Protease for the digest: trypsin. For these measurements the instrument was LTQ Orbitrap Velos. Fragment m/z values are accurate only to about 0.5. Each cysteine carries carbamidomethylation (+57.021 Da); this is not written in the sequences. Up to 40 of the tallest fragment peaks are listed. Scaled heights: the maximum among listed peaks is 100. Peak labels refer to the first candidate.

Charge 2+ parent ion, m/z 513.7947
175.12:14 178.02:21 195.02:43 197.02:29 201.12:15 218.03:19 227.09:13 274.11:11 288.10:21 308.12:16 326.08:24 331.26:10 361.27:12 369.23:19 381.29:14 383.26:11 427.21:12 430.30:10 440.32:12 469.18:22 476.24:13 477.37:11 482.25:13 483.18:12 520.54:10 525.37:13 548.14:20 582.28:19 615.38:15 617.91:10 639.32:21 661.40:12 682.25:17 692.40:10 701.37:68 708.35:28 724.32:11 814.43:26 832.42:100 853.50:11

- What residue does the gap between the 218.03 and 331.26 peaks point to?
  The difference is 113.23, which corresponds to leucine or isoleucine (L/I), residue mass 113.08.

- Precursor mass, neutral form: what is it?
  That works out to 1025.575 Da: (m/z − 1.00728) × 2.

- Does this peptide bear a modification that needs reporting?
  None.

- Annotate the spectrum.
    218.03 y2 +AK
  331.26 y3 +I
  701.37 y7
  832.42 y8 +M
  195.02 b2 +GH
  326.08 b3 +M
  427.21 y4-17
  814.43 y8-18
  308.12 b3-18 or y6(2+)

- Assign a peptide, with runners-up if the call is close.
  GHMSVALIAK
Certainty: 0.99

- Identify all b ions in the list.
  b2 and b3.

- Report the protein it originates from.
  3'-nucleotidase/nuclease (Q25267), residues 130 to 139 (shared; other genes: 3).

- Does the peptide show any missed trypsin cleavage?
  Count: 0.

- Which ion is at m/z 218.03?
  The signal at m/z 218.03 is annotated y2: the last 2 residues (AK), charge 1+.